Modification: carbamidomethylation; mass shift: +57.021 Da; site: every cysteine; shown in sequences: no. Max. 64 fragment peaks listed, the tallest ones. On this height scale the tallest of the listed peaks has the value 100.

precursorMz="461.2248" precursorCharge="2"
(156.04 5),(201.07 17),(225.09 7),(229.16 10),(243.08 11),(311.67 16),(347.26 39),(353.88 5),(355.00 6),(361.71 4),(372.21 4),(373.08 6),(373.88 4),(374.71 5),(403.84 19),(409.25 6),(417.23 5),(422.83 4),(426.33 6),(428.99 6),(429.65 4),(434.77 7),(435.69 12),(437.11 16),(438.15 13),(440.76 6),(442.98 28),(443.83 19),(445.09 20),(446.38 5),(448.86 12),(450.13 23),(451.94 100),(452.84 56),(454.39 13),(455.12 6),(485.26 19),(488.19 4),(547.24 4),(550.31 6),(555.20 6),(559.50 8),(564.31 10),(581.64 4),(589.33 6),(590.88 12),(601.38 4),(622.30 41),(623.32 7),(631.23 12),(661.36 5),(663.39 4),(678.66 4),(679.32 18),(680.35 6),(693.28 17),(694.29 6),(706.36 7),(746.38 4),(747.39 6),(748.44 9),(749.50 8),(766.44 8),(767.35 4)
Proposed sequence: DLAHIESH
Reliability: near certain
Competing matches: none close
Mods: none
Monoisotopic mass: 920.4352 Da
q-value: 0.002
Stretches of unproven order: none
Peak assignments:
156.04: y(1)
201.07: a(2)
225.09: y(2)-H2O
229.16: b(2)
243.08: y(2)
311.67: y(5)++
347.26: y(6)++
372.21: y(3)
403.84: y(7)++
409.25: a(4)
437.11: b(4)
451.94: precursor-H2O++
485.26: y(4)
550.31: b(5)
622.30: y(5)
623.32: y(5) isotope
661.36: b(6)-H2O
679.32: b(6)
680.35: b(6) isotope
693.28: y(6)
694.29: y(6) isotope
748.44: b(7)-H2O
766.44: b(7)
767.35: b(7) isotope

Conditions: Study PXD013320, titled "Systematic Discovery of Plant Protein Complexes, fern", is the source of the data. Sample: Ceratopteris richardii. Sample details: run type: fraction series; material: frond extract; extract: native extract, size exclusion chromatography. Digested with trypsin. What were the spectra measured on? Orbitrap Fusion. MS2 resolution: low (0.5 m/z tolerance).